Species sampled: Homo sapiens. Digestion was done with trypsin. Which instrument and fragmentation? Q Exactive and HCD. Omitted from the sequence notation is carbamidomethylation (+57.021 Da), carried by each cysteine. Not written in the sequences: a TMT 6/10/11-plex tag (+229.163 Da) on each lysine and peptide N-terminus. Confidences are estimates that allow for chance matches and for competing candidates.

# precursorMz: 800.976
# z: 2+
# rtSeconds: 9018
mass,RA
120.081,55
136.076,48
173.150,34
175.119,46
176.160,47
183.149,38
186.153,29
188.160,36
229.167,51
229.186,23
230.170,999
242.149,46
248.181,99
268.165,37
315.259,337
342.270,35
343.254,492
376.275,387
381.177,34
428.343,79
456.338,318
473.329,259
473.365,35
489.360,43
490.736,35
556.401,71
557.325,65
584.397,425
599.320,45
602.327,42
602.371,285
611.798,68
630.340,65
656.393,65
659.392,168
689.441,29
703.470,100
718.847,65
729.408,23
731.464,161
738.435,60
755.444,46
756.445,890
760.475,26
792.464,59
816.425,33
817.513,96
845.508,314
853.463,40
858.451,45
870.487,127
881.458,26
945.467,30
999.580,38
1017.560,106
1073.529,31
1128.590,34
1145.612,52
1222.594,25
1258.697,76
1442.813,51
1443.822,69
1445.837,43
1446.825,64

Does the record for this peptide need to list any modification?
No, there is none to report.

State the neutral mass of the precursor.
A neutral mass of 1599.937 Da follows from (m/z − 1.00728) × 2.

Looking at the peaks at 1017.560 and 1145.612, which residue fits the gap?
The observed gap, 128.052, agrees with the residue mass of glutamine (Q), 128.059.

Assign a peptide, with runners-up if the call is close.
{"IIQFNPGPEK": 0.99}

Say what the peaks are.
y(1) at 376.275; y(3) at 602.371; y(4) at 659.392; y(5) at 756.445; y(6) at 870.487; y(7) at 1017.560; y(8) at 1145.612; y(9) at 1258.697; b(1) at 343.254; b(2) at 456.338; b(3) at 584.397; b(4) at 731.464; b(5) at 845.508; b(7) at 999.580; y(5)-H2O at 738.435; y(6)-NH3 at 853.463; y(8)-NH3 at 1128.590; a(1) at 315.259; a(2) at 428.343; a(3) at 556.401; a(4) at 703.470; a(5) at 817.513; precursor-NH3++ at 792.464; internal-IQ at 242.149; internal-PGPE at 381.177; immonium F at 120.081; intact tag at 230.170

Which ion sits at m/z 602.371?
m/z 602.371 = y(3); the last 3 residues (PEK), charge 1+.

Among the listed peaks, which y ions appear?
y1, y3, y4, y5, y6, y7, y8 and y9.